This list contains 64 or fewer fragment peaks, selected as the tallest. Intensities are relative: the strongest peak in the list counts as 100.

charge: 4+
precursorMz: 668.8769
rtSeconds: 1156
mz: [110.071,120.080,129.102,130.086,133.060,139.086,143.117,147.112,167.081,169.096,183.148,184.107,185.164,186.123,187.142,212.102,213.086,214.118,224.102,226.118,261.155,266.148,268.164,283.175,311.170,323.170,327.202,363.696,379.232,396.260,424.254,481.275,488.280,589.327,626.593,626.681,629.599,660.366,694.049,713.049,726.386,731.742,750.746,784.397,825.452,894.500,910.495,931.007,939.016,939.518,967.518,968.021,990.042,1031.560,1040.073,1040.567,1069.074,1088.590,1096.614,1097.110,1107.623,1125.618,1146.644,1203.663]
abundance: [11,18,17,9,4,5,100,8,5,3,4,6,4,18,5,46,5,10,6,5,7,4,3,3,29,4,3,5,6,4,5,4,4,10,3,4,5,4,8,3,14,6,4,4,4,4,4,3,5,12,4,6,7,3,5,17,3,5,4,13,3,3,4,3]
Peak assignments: imm. H at 110.071, imm. F at 120.080, y1-H2O at 129.102, y1-NH3 at 130.086, a1 at 143.117, y1 at 147.112, y2 at 261.155, b2 at 268.164, internal-PNV at 311.170, internal-NVL at 327.202, y6^2 at 363.696, internal-PNVL at 424.254, b4 at 481.275, y4 at 488.280, y5 at 589.327, y6 at 726.386, y7 at 825.452, y16^2 at 939.016, y18-NH3^2 at 1031.560, y18^2 at 1040.073, y19^2 at 1096.614
Best candidate: [+57.0215]-LPNVLTTPIRPDLVNFVHTNLNK
Chance of being right: 0.35
Competing matches: none close
Precursor neutral mass: 2671.478 Da

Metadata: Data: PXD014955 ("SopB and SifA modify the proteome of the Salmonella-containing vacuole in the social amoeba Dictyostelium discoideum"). Organisms in this study: Dictyostelium discoideum and Salmonella enterica subsp. enterica serovar Typhimurium str. 14028S. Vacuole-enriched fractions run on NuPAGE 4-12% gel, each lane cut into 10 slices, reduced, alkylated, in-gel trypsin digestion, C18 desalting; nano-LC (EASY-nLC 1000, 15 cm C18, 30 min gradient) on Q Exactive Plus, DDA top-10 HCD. Sample conditions: fraction: gel slice 6. Proteolysis: trypsin. These are HCD spectra.